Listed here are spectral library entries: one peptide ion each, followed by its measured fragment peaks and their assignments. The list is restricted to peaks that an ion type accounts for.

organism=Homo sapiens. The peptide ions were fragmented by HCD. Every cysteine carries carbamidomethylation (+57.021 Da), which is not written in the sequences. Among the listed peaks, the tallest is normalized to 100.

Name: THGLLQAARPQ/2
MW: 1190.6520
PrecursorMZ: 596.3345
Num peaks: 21
110.072 16 imm. H
167.093 14 HG-CO internal
195.088 27 HG internal
211.119 6 a2+
221.104 2 b2-H2O+
239.115 65 b2+
244.130 12 y2+
278.126 2 b3-H2O+
296.136 29 b3+
308.172 3 HGL internal
381.223 5 a4+
409.220 10 b4+
471.270 3 y4+
522.308 4 b5+
542.306 12 y5+
545.811 13 y10++
587.823 6 prec-NH3++
670.365 30 y6+
783.443 28 y7+
896.528 11 y8+
953.553 100 y9+
Conf.: high

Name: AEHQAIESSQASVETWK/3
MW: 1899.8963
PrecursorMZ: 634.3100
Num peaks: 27
110.072 7 imm. H
129.102 25 y1-H2O+
147.113 17 y1+
198.087 7 SQ-H2O internal
216.097 16 SQ internal
333.192 28 y2+
390.191 7 b7++
417.200 4 IESS internal
433.704 7 b8++
434.240 32 y3+
465.740 13 y8-H2O++
466.202 16 b4+
468.218 6 b9-H2O++
537.241 54 b5+
541.248 5 b10++
563.284 38 y4+
650.324 57 b6+
662.348 26 y5+
749.381 96 y6+
779.363 51 b7+
802.403 6 y7-H2O+
820.418 100 y7+
848.387 15 b8-H2O+
866.398 22 b8+
931.448 24 y8-NH3+
935.421 15 b9-H2O+
948.478 17 y8+
Conf.: fairly high

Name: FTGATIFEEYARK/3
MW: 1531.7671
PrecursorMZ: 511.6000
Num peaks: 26
102.056 4 imm. E
120.081 100 imm. F
129.103 12 y1-H2O+
130.087 8 y1-NH3+
136.076 28 imm. Y
147.113 12 y1+
159.077 4 TG internal
187.145 7 TI-CO internal
212.104 4 TGA-H2O internal
215.140 4 TI internal
221.129 16 a2+
230.114 12 TGA internal
231.114 3 b2-H2O+
249.124 5 b2+
471.738 5 y7++
528.277 3 y8++
537.317 3 y4+
578.802 3 y9++
642.831 7 y11++
643.335 8 y11++ M+1
666.359 7 y5+
693.357 4 y12++
693.854 5 y12++ M+1
795.400 10 y6+
942.471 24 y7+
1055.547 6 y8+
Conf.: fairly high